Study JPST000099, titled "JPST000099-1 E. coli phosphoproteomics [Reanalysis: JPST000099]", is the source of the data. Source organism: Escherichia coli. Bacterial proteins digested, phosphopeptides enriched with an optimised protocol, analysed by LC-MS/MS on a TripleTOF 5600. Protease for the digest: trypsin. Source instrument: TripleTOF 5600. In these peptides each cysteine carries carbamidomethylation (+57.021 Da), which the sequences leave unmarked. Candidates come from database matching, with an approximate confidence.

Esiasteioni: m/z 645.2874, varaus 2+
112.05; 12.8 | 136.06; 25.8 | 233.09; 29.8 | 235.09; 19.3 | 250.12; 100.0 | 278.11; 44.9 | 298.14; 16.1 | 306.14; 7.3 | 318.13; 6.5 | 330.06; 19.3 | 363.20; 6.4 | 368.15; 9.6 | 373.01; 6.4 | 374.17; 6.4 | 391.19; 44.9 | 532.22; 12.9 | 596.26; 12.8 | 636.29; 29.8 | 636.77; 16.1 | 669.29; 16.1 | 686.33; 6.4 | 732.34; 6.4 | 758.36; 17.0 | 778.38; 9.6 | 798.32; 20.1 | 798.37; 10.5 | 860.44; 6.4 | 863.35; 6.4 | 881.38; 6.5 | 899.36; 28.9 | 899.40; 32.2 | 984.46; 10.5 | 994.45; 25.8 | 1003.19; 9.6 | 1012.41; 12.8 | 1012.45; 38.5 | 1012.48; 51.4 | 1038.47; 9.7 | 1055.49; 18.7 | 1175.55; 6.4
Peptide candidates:
1. NYLTEHPEATD [almost certain, 99%]
Modified residues: none; Molecular formula: C55H80N14O22; Precursor mass error: +2.4 ppm; Intensity explained: 62%; Species: Escherichia coli; Observed mass: 1288.560 Da; Specificity: one end was not made by the enzyme; Order not fixed by the main ion series: N1-Y2, P7-E8, T10-D11
Peak annotations: 235.09 y2, 532.22 y5, 669.29 y6, 798.32 y7, 899.36 y8, 1012.45 y9, 278.11 b2, 391.19 b3, 758.36 b6, 984.46 b8, 1055.49 b9, 881.38 y8-H2O, 994.45 y9-H2O, 374.17 b3-NH3, 1038.47 b9-NH3, 250.12 a2, 363.20 a3, 636.29 prec-H2O++, 636.77 prec-NH3++, 368.15 TEH internal